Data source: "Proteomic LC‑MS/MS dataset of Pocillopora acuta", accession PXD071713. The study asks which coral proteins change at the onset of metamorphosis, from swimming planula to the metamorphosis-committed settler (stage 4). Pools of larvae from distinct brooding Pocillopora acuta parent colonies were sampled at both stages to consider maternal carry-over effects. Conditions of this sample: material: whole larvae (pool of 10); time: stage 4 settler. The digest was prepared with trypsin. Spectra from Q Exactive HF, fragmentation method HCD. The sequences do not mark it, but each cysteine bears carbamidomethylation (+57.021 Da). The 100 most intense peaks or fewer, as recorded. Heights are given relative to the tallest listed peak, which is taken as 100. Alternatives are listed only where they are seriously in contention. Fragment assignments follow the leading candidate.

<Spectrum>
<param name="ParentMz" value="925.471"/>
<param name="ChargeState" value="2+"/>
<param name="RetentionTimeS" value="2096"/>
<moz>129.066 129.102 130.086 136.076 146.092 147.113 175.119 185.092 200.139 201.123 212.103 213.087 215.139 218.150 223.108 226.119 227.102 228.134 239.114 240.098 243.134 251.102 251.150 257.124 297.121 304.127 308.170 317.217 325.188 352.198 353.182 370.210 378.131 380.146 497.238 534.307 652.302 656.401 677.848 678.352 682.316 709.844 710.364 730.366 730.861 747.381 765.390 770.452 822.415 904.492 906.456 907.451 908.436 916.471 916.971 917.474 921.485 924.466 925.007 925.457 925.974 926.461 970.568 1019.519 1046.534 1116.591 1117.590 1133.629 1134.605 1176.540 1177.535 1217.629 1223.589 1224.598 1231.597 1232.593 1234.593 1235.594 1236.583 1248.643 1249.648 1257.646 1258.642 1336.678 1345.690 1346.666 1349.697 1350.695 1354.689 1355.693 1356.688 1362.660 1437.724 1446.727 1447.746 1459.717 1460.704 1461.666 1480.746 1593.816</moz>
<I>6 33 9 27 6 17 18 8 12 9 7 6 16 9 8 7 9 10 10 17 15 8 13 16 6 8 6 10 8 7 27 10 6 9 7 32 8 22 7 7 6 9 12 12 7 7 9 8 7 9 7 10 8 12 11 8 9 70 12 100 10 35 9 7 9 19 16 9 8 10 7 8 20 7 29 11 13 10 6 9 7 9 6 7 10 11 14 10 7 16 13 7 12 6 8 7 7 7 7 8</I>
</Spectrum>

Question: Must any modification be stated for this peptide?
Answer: None to report.

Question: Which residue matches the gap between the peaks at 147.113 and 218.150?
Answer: The residue mass of alanine (A) is 71.037, which matches the gap of 71.037.

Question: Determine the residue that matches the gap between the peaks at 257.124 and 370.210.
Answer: Subtraction gives 113.086, which matches the residue mass of leucine or isoleucine (L/I) (113.084).

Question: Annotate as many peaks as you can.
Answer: 147.113 y1, 218.150 y2, 317.217 y3, 656.401 y6, 770.452 y7, 970.568 y9, 1133.629 y10, 1248.643 y11, 1349.697 y12, 1480.746 y13, 1593.816 y14, 257.124 b2, 370.210 b3, 129.102 y1-H2O, 130.086 y1-NH3, 200.139 y2-H2O, 201.123 y2-NH3, 1116.591 y10-NH3, 1231.597 y11-NH3, 239.114 b2-H2O, 240.098 b2-NH3, 352.198 b3-H2O, 353.182 b3-NH3, 1176.540 b10-H2O, 916.471 parent-H2O++, 325.188 int(LNP), 380.146 int(TDY), 136.076 Imm-Y, 916.971 parent-H2O++ isotope, 917.474 parent-H2O++ 2nd isotope, 1117.590 y10-NH3 isotope, 1177.535 b10-H2O isotope, 1232.593 y11-NH3 isotope, 1249.648 y11 isotope, 1350.695 y12 isotope

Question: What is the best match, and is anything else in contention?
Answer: QQLMTDYSLNPEIVAK, firm, 99%

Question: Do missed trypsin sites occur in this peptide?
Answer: No, none.

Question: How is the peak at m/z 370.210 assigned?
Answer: The ion at m/z 370.210 is b3, corresponding to the first 3 residues (QQL), charge 1+.

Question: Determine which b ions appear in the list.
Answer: b2 and b3.

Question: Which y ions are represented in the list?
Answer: y1, y2, y3, y6, y7, y9, y10, y11, y12, y13 and y14.